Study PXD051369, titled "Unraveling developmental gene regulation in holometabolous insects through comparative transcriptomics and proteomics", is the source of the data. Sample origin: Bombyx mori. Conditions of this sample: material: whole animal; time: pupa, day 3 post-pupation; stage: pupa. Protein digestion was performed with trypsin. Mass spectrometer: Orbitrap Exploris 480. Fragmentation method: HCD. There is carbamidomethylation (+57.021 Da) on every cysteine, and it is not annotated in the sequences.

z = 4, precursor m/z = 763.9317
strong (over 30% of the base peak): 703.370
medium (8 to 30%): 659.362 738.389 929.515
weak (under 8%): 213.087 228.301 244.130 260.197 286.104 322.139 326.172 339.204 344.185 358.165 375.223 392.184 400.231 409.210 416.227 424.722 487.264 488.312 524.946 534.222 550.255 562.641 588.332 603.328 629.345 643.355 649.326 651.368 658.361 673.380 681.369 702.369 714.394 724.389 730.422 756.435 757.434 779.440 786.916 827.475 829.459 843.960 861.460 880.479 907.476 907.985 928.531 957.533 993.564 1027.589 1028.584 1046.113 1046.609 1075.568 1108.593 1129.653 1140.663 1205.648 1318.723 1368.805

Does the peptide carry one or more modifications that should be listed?
No, nothing to report.

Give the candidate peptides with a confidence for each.
1. HAFEIIHLLTGENPLQVLVTAIINSGPR, 99%

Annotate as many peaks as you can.
- 416.23: y4
- 643.36: y6
- 756.44: y7
- 827.48: y8
- 928.53: y9
- 1027.59: y10
- 1140.66: y11
- 1046.61: y20++
- 424.72: b7++
- 588.33: b10++
- 681.37: b12++
- 738.39: b13++
- 786.92: b14++
- 524.95: b14+++
- 562.64: b15+++
- 907.48: b16++
- 339.20: internal PLQ
- 907.99: b16++ 13C

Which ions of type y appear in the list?
y4, y6, y7, y8, y9, y10, y11 and y20.

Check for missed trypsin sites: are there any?
None were missed.

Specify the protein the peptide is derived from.
Ribosomal protein S5 (RpS5, Q5UAN9), residues 110 to 137.